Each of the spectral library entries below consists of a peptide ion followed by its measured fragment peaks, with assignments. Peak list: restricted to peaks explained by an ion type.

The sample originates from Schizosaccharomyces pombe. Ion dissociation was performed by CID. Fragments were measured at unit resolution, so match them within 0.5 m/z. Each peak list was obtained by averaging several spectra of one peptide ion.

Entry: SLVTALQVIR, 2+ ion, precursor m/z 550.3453
```text
175.2(20) (y1),
201.2(16) (b2),
288.3(48) (y2),
387.3(38) (y3),
401.3(11) (b4),
472.4(36) (b5),
515.5(56) (y4),
541.2(100) (prec-H2O++),
567.4(12) (b6-H2O),
585.4(29) (b6),
628.5(80) (y5),
699.5(38) (y6),
713.4(12) (b7),
800.6(99) (y7),
812.5(57) (b8),
899.6(46) (y8),
925.6(67) (b9)
```
Confidence: 0.99

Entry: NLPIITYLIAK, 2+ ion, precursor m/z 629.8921
```text
200.2(8) (a2 or y2-H2O),
228.1(8) (b2),
331.3(1) (y3),
516.4(58) (y9++),
551.4(2) (b5),
607.3(2) (y5),
621.0(3) (prec-H2O++),
652.4(1) (b6),
708.5(4) (y6),
821.5(5) (y7),
928.5(1) (b8),
1031.5(100) (y9),
1032.7(6) (y9 isotope),
1041.5(2) (b9)
```
Confidence: 0.99

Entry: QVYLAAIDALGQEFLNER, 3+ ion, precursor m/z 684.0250
```text
418.3(100) (y3),
473.2(22) (b9++),
529.8(23) (b10++),
531.3(48) (y4),
553.2(27) (y9++),
558.4(33) (b11++),
628.3(24) (b6-H2O),
646.3(44) (b6 or y11++),
678.4(39) (y5),
703.0(23) (y12++),
738.7(27) (y13++),
751.4(24) (b14-H2O++),
759.4(48) (b7),
760.5(68) (b14++),
774.0(40) (y14++),
807.3(69) (y6),
817.0(65) (b15++),
874.5(33) (b8),
935.3(27) (y7),
938.7(25) (b17++),
945.4(50) (b9),
992.5(65) (y8),
993.4(23) (y8 isotope),
1058.5(34) (b10),
1059.5(26) (b10 isotope)
```
Confidence: 0.99

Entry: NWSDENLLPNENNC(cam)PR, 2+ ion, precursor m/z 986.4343
```text
660.3(15) (y5),
789.3(5) (y6),
841.3(8) (b7-H2O),
842.3(27) (b7-NH3),
843.4(7) (b7-NH3 isotope),
859.3(20) (b7),
860.2(6) (b7 isotope),
903.4(5) (y7),
920.5(8) (y15-H2O++),
955.4(100) (b8-NH3),
956.4(33) (b8-NH3 isotope),
972.4(47) (b8),
973.5(11) (b8 isotope),
1000.3(39) (y8),
1001.4(19) (y8 isotope),
1113.5(58) (y9),
1114.6(24) (y9 isotope),
1226.6(8) (y10),
1340.5(7) (y11),
1540.7(5) (b13),
1671.7(5) (y14),
1700.7(5) (b14)
```
Confidence: 0.99

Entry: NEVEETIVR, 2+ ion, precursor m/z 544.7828
```text
226.1(11) (b2-H2O),
244.1(24) (b2),
274.2(7) (y2),
343.2(32) (b3),
387.3(6) (y3),
535.6(42) (prec-H2O++),
601.3(4) (b5),
617.4(15) (y5),
684.3(3) (b6-H2O),
746.4(80) (y6),
747.4(6) (y6 isotope),
797.3(4) (b7-H2O),
815.3(4) (b7),
845.4(100) (y7),
846.5(18) (y7 isotope),
897.4(5) (b8-NH3),
914.5(6) (b8)
```
Confidence: 0.99

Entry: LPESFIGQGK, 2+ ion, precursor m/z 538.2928
```text
211.2(3) (b2),
340.3(3) (b3),
389.3(13) (y4),
473.0(12) (y9-H2O++),
481.9(100) (y9++),
502.3(13) (y5),
503.4(4) (y5 isotope),
529.2(38) (prec-H2O++),
574.3(4) (b5),
649.4(8) (y6),
650.3(3) (y6 isotope),
687.4(4) (b6),
736.5(26) (y7),
737.5(7) (y7 isotope),
865.4(20) (y8),
866.5(7) (y8 isotope)
```
Confidence: 0.99